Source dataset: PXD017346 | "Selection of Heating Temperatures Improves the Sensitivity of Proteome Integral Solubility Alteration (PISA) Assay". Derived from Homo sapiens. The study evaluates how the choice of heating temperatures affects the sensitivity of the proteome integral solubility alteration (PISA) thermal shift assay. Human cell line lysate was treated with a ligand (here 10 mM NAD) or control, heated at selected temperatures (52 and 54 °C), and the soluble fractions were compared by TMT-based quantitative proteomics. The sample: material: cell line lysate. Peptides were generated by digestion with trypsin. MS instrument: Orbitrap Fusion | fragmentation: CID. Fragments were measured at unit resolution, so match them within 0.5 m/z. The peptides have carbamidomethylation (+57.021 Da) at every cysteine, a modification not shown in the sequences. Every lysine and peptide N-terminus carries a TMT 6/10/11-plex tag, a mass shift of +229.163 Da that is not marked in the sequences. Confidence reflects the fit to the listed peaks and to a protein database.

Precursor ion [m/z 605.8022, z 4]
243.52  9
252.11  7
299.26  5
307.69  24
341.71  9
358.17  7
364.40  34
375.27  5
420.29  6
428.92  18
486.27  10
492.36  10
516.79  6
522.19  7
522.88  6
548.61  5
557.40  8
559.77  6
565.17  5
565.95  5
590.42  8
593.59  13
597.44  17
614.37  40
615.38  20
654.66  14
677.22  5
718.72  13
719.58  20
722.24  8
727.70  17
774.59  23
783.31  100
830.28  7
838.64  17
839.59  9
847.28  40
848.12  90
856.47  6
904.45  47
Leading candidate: QQQLEQEQFHAFEEMIR
Posterior probability: 99%
Mods: only the fixed ones
Molecular formula: C103[13C]4H163N28[15N]O33S
Calculated mass: 2419.1793 Da
Cleavages seen: 10 of 16
Taxon: Homo sapiens
Measured neutral mass: 2419.180 Da
Residues the ladder does not order: H10-F12, E13-R17
Ion assignments:
  307.69 b3²⁺
  358.17 b1
  364.40 b4²⁺
  428.92 b5²⁺
  486.27 b2
  516.79 y8²⁺
  557.40 b7²⁺
  590.42 y9²⁺
  614.37 b3
  615.38 b3 isotope
  654.66 y10²⁺
  677.22 y5
  718.72 y11²⁺
  783.31 y12²⁺
  838.64 y13-H2O²⁺ or b5-H2O
  847.28 y13²⁺
  856.47 b5